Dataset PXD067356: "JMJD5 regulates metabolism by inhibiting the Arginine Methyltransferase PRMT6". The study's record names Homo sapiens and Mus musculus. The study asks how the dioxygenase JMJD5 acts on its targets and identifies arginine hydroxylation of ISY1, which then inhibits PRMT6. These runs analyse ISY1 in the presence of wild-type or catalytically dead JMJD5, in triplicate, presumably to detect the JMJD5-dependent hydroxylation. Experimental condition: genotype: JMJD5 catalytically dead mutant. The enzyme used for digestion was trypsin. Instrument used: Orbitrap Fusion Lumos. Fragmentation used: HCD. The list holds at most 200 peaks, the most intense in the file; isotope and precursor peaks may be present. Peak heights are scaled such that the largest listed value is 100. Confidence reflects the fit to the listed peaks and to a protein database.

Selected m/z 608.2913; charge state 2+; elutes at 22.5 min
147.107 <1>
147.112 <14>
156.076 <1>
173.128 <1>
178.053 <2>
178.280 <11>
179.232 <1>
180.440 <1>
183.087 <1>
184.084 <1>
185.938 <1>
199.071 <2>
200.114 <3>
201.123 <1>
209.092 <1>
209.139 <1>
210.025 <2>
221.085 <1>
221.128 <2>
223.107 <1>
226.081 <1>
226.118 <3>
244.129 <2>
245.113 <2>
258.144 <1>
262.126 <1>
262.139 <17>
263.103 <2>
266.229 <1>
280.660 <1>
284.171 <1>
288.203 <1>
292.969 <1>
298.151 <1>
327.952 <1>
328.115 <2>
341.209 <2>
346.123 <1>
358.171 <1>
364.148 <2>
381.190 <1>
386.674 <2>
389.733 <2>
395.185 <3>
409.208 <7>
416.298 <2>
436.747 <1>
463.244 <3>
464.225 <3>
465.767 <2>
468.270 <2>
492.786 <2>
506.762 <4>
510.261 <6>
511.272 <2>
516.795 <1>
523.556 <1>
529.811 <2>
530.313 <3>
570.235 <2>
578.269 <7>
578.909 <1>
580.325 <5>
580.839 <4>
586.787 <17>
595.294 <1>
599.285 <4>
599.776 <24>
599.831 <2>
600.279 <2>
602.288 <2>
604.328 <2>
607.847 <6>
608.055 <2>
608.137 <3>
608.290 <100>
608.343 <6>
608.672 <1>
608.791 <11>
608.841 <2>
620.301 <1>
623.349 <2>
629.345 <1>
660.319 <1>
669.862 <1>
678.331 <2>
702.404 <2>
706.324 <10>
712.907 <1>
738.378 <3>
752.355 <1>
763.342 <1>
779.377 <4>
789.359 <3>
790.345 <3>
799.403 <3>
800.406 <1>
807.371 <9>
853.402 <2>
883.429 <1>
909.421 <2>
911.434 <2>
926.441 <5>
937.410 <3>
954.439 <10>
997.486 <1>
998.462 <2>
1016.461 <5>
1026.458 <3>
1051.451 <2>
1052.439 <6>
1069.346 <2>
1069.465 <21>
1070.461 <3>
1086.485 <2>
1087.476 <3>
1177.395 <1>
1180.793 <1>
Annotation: 147.11 [y1], 262.14 [y2], 409.21 [y3], 752.36 [y6], 853.40 [y7], 1016.46 [y8], 200.11 [b1], 464.23 [b3], 578.27 [b4], 706.32 [b5], 807.37 [b6], 954.44 [b7], 1069.47 [b8], 244.13 [y2-18], 245.11 [y2-17], 620.30 [y5-18], 998.46 [y8-18], 789.36 [b6-18], 790.35 [b6-17], 395.19 [b6-18^2], 937.41 [b7-17], 1051.45 [b8-18], 1052.44 [b8-17], 678.33 [a5], 779.38 [a6], 926.44 [a7], 599.29 [prec-18^2], 599.78 [prec-17^2], 608.29 [prec^2], 263.10 [int. FD], 364.15 [int. TFD], 600.28 [prec-17^2 isotope], 608.79 [prec^2 isotope], 1070.46 [b8 isotope]
Leading candidate: [+43.0058]-RYTNQTFDK - high
PTMs: carbamylation on the N-terminus
Precursor mass error: +0.0 ppm
Bonds covered: 8 of 8
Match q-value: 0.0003
Precursor neutral mass: 1214.568 Da